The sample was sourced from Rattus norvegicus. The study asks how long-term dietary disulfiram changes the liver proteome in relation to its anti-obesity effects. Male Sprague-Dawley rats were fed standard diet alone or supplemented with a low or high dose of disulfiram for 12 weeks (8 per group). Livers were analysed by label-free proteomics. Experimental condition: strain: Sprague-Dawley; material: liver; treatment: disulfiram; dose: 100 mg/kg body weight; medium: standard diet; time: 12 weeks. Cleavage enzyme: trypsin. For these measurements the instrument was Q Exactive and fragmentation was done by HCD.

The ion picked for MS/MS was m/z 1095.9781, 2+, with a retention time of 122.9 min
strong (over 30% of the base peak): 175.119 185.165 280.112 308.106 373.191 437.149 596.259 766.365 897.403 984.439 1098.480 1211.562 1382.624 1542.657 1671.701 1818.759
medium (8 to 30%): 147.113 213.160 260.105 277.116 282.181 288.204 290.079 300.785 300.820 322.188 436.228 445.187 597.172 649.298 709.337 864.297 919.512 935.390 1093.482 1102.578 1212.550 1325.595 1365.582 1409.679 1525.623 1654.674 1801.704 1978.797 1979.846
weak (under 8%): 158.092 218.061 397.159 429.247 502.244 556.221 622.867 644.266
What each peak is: 175.12: y1; 322.19: y2; 436.23: y3; 596.26: y4; 709.34: y5; 766.37: y6; 897.40: y7; 984.44: y8; 1098.48: y9; 1211.56: y10; 1325.60: y11; 1382.62: y12; 1542.66: y13; 1671.70: y14; 1818.76: y15; 1978.80: y16; 213.16: b2; 373.19: b3; 649.30: b5; 1093.48: b9; 158.09: y1-NH3; 1525.62: y13-NH3; 1654.67: y14-NH3; 502.24: b4-H2O; 185.17: a2; 218.06: int C[Carbamidomethyl]G; 260.11: int VC[Carbamidomethyl]; 277.12: int FE; 280.11: int C[Carbamidomethyl]F-CO; 290.08: int EC[Carbamidomethyl]; 308.11: int C[Carbamidomethyl]F; 437.15: int C[Carbamidomethyl]FE; 445.19: int C[Carbamidomethyl]GNL
Ranked matches:
#1 LVC[Carbamidomethyl]FEC[Carbamidomethyl]GNLNSMGIC[Carbamidomethyl]NFR | 0.99
Elemental formula: C91H143N27O28S4
Monoisotopic mass: 2189.9479 Da
Mass error: -2.8 ppm
Intensity explained: 84%
Protein: Urinary protein 4 (LOC100360095, D3ZIF6)
Protein's organism: Rattus norvegicus
Neutral mass: 2189.942 Da
Cleavage: one end was not made by the enzyme